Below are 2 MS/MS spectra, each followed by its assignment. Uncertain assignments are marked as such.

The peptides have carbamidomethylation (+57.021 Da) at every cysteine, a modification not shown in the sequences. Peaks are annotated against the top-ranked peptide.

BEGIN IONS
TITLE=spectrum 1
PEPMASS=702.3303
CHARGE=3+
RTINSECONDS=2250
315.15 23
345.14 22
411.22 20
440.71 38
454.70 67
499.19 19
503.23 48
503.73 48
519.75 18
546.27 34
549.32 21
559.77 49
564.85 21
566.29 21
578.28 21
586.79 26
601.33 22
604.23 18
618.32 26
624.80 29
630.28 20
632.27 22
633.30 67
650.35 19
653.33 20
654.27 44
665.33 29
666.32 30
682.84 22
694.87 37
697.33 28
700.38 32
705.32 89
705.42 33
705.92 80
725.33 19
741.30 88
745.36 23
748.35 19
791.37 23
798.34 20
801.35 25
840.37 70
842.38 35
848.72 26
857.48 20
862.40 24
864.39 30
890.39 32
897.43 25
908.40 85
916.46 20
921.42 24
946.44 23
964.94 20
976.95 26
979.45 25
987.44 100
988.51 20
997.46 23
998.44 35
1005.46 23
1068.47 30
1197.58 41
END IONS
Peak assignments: y6 at 654.27, y7 +S at 741.30, y8 +V at 840.37, y9 +F at 987.44, y11 +PL at 1197.58, b5 at 578.28, b8 +N(+0.98)SQ at 908.40, b8++ at 454.70, b9 +P at 1005.46, b9++ at 503.23, b10++ +L at 559.77, b11++ +F at 633.30, b12++ +V at 682.84, y16-H2O++ at 897.43, b8-H2O at 890.39, b11-NH3++ at 624.80, b9++ isotope at 503.73
What it could be:
* GVHFHN(+0.98)SQPLFVSGGDDYK (confidence 70%)
* GVHFHNSQ(+0.98)PLFVSGGDDYK (confidence 15%)
Same sequence; the site is what is uncertain.

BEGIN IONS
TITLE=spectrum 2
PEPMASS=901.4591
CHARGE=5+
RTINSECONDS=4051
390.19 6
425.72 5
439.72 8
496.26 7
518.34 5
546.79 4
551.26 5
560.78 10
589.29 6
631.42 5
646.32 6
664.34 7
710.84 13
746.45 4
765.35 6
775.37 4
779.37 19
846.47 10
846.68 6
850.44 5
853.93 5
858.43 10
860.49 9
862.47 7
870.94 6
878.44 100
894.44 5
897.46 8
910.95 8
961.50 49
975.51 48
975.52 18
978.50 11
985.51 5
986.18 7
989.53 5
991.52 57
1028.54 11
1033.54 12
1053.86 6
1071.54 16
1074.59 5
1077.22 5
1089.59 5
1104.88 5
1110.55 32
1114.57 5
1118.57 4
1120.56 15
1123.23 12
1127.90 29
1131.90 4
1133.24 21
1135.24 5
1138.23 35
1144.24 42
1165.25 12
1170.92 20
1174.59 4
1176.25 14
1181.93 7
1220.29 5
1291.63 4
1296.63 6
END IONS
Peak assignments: y7 at 846.47, y8 +D at 961.50, y9 +L at 1074.59, y27+++ at 1028.54, y28+++ +E at 1071.54, b5 at 551.26, b6 +I at 664.34, b7 +D at 779.37, b7++ at 390.19, b8 +V at 878.44, b8++ at 439.72, b9 +L at 991.52, b9++ at 496.26, b10 +E at 1120.56, b10++ at 560.78, b11++ +G at 589.29, b12 +N at 1291.63, b12++ at 646.32, b13++ +E at 710.84, a8 at 850.44
What it could be:
* LGEHNIDVLEGNEQFINAAK(+27.99)IITHPNFNGNTLDNDIMLIK (confidence 25%)

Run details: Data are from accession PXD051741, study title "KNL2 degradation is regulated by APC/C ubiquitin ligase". Source species: Arabidopsis thaliana. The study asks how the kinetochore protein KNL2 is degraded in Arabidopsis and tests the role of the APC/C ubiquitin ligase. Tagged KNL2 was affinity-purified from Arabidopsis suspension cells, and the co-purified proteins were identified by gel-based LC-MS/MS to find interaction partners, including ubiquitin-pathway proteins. Peptides were generated by digestion with trypsin. Tandem mass spectra were obtained on maXis.